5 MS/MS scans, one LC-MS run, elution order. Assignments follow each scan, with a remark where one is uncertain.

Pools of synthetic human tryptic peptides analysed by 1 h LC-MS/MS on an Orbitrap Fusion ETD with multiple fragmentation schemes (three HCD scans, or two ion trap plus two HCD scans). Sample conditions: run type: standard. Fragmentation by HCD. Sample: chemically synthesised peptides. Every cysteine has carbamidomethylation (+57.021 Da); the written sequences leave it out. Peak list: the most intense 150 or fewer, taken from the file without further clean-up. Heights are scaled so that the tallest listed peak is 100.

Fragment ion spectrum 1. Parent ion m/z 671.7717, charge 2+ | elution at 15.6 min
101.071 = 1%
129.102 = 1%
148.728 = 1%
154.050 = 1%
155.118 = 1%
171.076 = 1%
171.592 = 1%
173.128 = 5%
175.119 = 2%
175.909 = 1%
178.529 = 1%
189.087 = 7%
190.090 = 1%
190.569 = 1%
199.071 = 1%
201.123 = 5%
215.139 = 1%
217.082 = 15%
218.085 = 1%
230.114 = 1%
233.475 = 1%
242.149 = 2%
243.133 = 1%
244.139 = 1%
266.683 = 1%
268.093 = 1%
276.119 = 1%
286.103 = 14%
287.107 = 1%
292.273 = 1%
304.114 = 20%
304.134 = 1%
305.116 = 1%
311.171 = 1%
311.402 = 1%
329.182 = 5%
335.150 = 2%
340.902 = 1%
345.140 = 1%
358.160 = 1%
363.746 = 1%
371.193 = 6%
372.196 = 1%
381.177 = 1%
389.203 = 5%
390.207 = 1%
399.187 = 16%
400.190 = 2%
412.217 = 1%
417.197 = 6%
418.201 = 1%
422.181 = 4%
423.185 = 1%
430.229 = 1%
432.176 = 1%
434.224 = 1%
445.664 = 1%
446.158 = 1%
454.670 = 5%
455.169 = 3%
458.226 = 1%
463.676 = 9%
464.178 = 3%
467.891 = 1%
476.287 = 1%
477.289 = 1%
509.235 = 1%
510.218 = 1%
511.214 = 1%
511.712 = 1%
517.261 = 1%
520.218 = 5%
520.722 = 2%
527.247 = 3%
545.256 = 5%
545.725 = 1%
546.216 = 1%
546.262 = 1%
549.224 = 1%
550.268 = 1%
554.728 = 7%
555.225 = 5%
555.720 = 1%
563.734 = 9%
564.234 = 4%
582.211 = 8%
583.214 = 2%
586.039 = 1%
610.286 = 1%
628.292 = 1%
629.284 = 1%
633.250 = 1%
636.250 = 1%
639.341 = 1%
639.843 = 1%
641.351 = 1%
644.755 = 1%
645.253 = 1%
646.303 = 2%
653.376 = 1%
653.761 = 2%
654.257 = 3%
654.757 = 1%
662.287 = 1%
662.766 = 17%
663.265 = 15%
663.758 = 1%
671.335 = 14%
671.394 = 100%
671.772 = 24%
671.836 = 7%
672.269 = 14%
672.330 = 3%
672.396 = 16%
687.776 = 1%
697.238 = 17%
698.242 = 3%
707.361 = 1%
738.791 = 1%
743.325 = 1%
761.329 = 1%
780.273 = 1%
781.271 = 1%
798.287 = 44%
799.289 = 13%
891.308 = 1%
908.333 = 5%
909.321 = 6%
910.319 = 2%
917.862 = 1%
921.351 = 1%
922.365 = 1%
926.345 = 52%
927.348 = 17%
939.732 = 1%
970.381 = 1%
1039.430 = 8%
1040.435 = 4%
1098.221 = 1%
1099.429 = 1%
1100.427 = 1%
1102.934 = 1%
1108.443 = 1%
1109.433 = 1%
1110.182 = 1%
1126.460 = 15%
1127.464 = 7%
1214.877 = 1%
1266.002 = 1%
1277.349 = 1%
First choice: SESIQTDCSCR (0.99)
Monoisotopic mass: 1341.5289 Da
Explained intensity: 70%
Bond coverage: 9 of 10
Stretches of unproven order: S1-E2
Annotation: imm. Q (101.071), int SI-CO (173.128), y1 (175.119), a2 (189.087), a2 isotope (190.090), b2-H2O (199.071), int SI (201.123), b2 (217.082), b2 isotope (218.085), int QT (230.114), int IQ (242.149), a3 (276.119), b3-H2O (286.103), b3-H2O isotope (287.107), b3 (304.114), b3 isotope (305.116), int SIQ-H2O (311.171), int SIQ (329.182), y2 (335.150), int QTD (345.140), a4 (389.203), a4 isotope (390.207), b4-H2O (399.187), b4-H2O isotope (400.190), b4 (417.197), b4 isotope (418.201), y3 (422.181), y3 isotope (423.185), int SIQT (430.229), y7-H2O²⁺ (454.670), y7-H2O²⁺ isotope (455.169), int ESIQ (458.226), y7²⁺ (463.676), y7²⁺ isotope (464.178), y8-H2O²⁺ (511.214), y8-H2O²⁺ isotope (511.712), a5 (517.261), y8²⁺ (520.218), y8²⁺ isotope (520.722), b5-H2O (527.247), b5 (545.256), b5 isotope (546.262), y9-H2O²⁺ (554.728), y9²⁺ (563.734), y9²⁺ isotope (564.234), y4 (582.211), y4 isotope (583.214), b6-H2O (628.292), b6 (646.303), parent-H2O²⁺ (662.766), parent-H2O²⁺ isotope (663.265), parent²⁺ (671.772), parent²⁺ isotope (672.269), y5 (697.238), y5 isotope (698.242), b7-H2O (743.325), b7 (761.329), y6-H2O (780.273), y6-H2O isotope (781.271), y6 (798.287), y6 isotope (799.289), y7-H2O (908.333), y7-NH3 (909.321), y7-NH3 isotope (910.319), y7 (926.345), y7 isotope (927.348), y8 (1039.430), y8 isotope (1040.435), y9-H2O (1108.443), y9-NH3 (1109.433), y9 (1126.460), y9 isotope (1127.464)

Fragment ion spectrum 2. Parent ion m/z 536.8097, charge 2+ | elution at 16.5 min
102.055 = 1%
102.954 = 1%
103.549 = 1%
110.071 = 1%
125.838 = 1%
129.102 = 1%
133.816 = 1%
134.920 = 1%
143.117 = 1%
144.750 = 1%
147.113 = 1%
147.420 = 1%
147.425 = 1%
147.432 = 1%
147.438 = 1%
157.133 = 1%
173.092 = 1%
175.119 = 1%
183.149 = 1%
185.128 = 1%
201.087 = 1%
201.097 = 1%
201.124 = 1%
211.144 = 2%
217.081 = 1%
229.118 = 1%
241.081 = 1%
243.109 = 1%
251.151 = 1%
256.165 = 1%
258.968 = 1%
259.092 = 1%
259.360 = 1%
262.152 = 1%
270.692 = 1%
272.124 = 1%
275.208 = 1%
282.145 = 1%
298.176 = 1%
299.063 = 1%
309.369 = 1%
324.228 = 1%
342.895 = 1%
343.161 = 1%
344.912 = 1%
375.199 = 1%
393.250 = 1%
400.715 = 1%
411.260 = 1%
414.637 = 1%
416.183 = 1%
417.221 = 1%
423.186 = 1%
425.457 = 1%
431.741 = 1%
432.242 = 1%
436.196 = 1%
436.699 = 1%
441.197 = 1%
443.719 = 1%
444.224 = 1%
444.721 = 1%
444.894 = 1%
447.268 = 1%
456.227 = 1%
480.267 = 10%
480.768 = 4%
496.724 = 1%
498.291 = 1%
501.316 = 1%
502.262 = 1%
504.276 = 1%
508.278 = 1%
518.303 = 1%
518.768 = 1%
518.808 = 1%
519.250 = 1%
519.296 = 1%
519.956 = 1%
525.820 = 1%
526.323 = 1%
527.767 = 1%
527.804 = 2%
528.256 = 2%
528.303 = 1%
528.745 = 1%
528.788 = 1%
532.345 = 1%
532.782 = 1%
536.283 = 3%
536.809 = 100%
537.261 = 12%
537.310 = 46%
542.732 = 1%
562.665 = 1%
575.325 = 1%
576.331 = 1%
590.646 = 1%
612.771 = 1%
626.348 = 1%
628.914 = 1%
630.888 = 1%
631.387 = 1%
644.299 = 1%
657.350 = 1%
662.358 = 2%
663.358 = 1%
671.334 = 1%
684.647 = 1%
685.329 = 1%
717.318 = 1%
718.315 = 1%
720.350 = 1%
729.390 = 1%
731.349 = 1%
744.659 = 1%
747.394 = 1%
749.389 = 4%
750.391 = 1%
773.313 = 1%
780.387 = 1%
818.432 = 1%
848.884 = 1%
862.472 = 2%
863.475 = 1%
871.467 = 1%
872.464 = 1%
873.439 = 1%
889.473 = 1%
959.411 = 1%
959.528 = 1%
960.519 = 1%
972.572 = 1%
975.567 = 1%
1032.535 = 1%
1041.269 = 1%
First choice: LPISSGAGKSR (0.99)
Monoisotopic mass: 1071.6037 Da
Explained intensity: 82%
Bond coverage: 9 of 10
Stretches of unproven order: G8-K9
Annotation: y1 (175.119), a2 (183.149), int IS (201.124), b2 (211.144), y2 (262.152), int PIS (298.176), b3 (324.228), y8²⁺ (375.199), b4-H2O (393.250), b4 (411.260), y9²⁺ (431.741), y9²⁺ isotope (432.242), y4 (447.268), y10²⁺ (480.267), y10²⁺ isotope (480.768), b5 (498.291), y5 (518.303), parent-H2O²⁺ (527.804), parent-H2O²⁺ isotope (528.303), parent²⁺ (536.809), parent²⁺ isotope (537.310), y6 (575.325), y6 isotope (576.331), b7 (626.348), y7 (662.358), y7 isotope (663.358), y8 (749.389), y8 isotope (750.391), y9 (862.472), y9 isotope (863.475), y10 (959.528)

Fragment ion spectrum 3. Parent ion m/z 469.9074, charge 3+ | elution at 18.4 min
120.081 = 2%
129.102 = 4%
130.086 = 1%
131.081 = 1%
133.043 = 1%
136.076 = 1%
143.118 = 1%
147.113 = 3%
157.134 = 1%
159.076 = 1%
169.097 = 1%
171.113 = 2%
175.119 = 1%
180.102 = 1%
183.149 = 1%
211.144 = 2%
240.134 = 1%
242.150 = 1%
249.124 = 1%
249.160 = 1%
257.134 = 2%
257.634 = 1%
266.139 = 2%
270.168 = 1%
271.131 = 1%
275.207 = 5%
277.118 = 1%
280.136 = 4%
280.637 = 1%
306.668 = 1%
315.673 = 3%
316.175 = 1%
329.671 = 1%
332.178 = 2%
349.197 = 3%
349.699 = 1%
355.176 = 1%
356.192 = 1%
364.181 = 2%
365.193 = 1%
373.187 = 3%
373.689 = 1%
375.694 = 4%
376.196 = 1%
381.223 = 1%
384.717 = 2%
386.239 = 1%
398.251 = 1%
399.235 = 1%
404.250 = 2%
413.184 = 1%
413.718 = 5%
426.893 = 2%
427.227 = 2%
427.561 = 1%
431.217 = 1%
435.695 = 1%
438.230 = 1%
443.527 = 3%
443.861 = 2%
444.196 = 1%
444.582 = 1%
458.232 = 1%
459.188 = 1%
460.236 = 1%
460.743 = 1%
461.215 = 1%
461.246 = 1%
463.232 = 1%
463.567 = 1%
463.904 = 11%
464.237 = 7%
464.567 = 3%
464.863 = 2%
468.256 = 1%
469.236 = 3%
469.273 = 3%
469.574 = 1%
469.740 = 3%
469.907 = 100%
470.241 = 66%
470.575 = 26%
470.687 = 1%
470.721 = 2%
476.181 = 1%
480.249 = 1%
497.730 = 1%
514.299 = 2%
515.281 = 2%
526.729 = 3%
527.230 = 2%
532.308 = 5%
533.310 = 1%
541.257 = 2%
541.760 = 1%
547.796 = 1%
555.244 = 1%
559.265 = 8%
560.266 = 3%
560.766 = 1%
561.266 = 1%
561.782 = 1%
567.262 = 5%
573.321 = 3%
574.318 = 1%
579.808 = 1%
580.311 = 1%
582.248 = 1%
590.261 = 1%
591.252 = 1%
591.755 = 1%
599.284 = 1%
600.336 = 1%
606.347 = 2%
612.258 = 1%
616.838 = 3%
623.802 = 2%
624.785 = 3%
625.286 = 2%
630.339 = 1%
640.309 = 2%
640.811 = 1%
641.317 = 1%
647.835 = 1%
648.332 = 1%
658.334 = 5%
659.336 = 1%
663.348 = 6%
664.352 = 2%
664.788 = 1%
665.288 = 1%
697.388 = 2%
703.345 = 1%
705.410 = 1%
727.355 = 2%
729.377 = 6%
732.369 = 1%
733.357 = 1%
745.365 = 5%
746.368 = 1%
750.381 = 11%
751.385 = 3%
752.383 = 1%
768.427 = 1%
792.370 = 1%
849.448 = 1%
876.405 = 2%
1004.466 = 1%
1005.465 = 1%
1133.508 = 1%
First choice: ERICVSMQEKK (0.99)
Monoisotopic mass: 1406.7010 Da
Explained intensity: 70%
Bond coverage: 10 of 10
Stretches of unproven order: none
Annotation: y1-H2O (129.102), y1-NH3 (130.086), imm. C(cam) (133.043), y1 (147.113), b4-H2O²⁺ (271.131), y2 (275.207), b4²⁺ (280.136), b4²⁺ isotope (280.637), b5²⁺ (329.671), y5²⁺ (332.178), b6-H2O²⁺ (364.181), b6²⁺ (373.187), b6²⁺ isotope (373.689), y6²⁺ (375.694), y6²⁺ isotope (376.196), b3-H2O (381.223), y3-H2O (386.239), b3 (399.235), y3 (404.250), y10³⁺ (426.893), y10³⁺ isotope (427.227), y10³⁺ 2nd isotope (427.561), parent-H2O³⁺ (463.904), parent-H2O³⁺ isotope (464.237), parent³⁺ (469.907), parent³⁺ isotope (470.241), parent³⁺ 2nd isotope (470.575), int SMQE (476.181), y4-H2O (514.299), y4-NH3 (515.281), y4 (532.308), y4 isotope (533.310), b4-H2O (541.257), b4 (559.265), b4 isotope (560.266), b4 2nd isotope (561.266), y9²⁺ (561.782), b9²⁺ (567.262), a5 (630.339), b5 (658.334), b5 isotope (659.336), y5 (663.348), y5 isotope (664.352), b6-H2O (727.355), y6-H2O (732.369), y6-NH3 (733.357), b6 (745.365), b6 isotope (746.368), y6 (750.381), y6 isotope (751.385), y6 2nd isotope (752.383), y7 (849.448), b7 (876.405), b8 (1004.466), b8 isotope (1005.465), b9 (1133.508)

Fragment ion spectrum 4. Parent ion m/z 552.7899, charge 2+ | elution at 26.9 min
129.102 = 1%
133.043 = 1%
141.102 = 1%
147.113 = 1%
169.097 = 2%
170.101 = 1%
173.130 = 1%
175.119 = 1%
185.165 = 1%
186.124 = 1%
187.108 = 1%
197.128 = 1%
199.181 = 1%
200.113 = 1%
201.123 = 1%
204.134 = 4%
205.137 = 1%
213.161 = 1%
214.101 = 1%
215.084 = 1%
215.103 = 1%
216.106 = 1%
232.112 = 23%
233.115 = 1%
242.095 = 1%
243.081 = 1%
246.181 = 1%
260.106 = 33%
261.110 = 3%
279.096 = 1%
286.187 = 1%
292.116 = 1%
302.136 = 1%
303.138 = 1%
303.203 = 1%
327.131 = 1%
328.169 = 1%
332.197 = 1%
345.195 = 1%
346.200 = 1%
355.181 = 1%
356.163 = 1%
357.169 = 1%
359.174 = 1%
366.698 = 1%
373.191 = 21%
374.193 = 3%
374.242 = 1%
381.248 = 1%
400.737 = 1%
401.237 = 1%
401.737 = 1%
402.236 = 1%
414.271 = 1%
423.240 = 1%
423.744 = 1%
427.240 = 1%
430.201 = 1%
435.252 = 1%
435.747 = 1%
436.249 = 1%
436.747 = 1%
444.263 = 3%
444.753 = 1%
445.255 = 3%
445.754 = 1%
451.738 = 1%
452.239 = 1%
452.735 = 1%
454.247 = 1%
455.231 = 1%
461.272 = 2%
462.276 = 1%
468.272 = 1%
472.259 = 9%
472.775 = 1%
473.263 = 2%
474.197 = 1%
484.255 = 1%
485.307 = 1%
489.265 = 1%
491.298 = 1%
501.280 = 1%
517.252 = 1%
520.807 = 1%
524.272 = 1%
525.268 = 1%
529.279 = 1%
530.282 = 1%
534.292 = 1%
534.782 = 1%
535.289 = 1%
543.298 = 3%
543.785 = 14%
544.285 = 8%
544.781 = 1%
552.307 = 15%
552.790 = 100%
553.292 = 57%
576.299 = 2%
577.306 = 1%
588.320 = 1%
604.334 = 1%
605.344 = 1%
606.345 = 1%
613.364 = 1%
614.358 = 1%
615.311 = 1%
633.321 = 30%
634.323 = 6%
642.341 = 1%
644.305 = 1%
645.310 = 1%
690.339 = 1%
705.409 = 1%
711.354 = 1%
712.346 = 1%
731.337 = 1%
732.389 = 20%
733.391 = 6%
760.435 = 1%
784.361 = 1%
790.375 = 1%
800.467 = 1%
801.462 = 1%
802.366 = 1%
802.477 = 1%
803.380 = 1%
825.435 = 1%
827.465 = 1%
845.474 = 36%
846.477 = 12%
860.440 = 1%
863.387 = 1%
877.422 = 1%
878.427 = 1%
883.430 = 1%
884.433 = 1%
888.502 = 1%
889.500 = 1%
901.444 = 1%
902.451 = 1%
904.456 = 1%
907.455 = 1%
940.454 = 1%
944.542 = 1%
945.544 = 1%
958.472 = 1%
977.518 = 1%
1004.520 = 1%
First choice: CVLVGDSAVGK (0.99)
Monoisotopic mass: 1103.5645 Da
Explained intensity: 89%
Bond coverage: 10 of 10
Stretches of unproven order: none
Annotation: y1-H2O (129.102), a1 (133.043), y1 (147.113), int VL-CO (185.165), y2-H2O (186.124), y2-NH3 (187.108), y2 (204.134), y2 isotope (205.137), int VL (213.161), a2 (232.112), a2 isotope (233.115), b2-H2O (242.095), b2 (260.106), b2 isotope (261.110), y3 (303.203), a3 (345.195), a3 isotope (346.200), b3-H2O (355.181), y8²⁺ (366.698), b3 (373.191), b3 isotope (374.193), y4 (374.242), y9²⁺ (423.240), y9²⁺ isotope (423.744), a4 (444.263), b4-H2O (454.247), y5 (461.272), y5 isotope (462.276), b4 (472.259), y10²⁺ (472.775), b4 isotope (473.263), b5 (529.279), b5 isotope (530.282), parent-H2O²⁺ (543.785), parent-H2O²⁺ isotope (544.285), parent-H2O²⁺ 2nd isotope (544.781), parent²⁺ (552.790), parent²⁺ isotope (553.292), y6 (576.299), y6 isotope (577.306), y7-H2O (615.311), y7 (633.321), y7 isotope (634.323), b6 (644.305), b6 isotope (645.310), b7 (731.337), y8 (732.389), y8 isotope (733.391), b8-H2O (784.361), y9-H2O (827.465), y9 (845.474), y9 isotope (846.477), b9-H2O (883.430), b9 (901.444), b9 isotope (902.451), b10-H2O (940.454), y10 (944.542), y10 isotope (945.544), b10 (958.472)

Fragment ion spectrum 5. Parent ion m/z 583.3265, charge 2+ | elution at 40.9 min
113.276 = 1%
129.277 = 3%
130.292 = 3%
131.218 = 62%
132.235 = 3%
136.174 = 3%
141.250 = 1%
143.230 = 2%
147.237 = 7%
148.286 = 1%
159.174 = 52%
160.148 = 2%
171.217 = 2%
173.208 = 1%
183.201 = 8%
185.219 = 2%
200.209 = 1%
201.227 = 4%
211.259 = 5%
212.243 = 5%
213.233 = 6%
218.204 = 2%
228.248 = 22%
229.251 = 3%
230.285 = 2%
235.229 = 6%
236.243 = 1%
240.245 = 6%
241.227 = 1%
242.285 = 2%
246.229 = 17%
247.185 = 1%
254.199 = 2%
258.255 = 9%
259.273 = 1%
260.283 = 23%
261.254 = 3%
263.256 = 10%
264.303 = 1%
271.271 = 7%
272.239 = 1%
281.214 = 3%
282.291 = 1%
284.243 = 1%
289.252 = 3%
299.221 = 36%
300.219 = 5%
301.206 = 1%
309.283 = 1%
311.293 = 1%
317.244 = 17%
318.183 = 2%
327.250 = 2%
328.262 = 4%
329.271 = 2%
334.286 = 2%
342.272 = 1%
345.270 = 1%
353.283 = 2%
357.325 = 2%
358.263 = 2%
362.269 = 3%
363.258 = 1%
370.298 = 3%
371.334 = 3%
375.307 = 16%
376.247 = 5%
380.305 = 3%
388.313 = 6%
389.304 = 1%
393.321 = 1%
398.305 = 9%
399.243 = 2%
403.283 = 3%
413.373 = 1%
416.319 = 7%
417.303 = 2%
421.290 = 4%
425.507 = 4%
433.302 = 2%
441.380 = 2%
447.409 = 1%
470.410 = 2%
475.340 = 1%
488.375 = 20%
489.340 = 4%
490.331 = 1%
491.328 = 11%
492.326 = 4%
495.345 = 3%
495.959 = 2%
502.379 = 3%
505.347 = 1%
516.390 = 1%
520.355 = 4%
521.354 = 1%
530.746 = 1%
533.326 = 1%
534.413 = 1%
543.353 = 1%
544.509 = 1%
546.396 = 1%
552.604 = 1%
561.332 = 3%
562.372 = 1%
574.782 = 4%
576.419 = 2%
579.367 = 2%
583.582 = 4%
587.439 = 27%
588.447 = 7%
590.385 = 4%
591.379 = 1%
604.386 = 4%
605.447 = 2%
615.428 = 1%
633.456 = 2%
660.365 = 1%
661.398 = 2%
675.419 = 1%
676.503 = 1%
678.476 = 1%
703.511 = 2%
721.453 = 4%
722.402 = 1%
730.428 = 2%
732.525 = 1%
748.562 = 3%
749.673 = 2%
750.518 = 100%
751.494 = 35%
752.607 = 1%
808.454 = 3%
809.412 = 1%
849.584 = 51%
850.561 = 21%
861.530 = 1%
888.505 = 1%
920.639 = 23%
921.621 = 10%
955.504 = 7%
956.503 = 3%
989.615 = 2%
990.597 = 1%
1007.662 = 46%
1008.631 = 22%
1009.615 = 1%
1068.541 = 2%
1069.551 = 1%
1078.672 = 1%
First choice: SASAVYVLDLK (0.60); else something else (0.40)
Annotation: none made